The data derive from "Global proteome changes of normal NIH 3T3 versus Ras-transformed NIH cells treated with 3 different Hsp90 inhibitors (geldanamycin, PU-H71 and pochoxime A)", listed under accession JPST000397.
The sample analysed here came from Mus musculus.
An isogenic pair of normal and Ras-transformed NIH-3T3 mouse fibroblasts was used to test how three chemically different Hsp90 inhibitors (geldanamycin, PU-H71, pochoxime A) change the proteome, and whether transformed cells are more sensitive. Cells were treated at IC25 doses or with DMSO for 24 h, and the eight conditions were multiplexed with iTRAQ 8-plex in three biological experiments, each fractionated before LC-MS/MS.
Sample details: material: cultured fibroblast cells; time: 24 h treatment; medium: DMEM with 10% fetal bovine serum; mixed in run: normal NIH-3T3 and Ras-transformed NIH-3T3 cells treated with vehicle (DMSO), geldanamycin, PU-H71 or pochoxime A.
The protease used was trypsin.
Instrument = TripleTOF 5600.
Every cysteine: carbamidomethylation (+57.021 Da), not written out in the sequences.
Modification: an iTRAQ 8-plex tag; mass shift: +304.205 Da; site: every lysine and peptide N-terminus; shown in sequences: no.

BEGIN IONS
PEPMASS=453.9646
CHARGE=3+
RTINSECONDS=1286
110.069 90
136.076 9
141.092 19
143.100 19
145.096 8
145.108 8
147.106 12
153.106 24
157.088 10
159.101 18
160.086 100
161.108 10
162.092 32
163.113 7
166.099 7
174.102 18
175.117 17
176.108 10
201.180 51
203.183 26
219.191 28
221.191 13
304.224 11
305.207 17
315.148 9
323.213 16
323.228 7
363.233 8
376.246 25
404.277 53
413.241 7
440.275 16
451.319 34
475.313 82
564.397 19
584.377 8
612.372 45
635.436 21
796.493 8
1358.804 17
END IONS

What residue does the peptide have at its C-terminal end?
Lysine (K)

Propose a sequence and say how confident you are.
VAHLALK
Match probability: 0.99
Could also be: none

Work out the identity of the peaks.
110.069  H immonium
363.233  b4^2
404.277  b1
451.319  y1
475.313  b2
564.397  y2
584.377  a3
612.372  b3
635.436  y3
796.493  b5

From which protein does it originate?
26S proteasome non-ATPase regulatory subunit 4 (Psmd4, O35226), residues 92 to 98.

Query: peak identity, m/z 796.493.
Ion: b5. m/z: 796.493. Corresponds to the first 5 residues (VAHLA), charge 1+.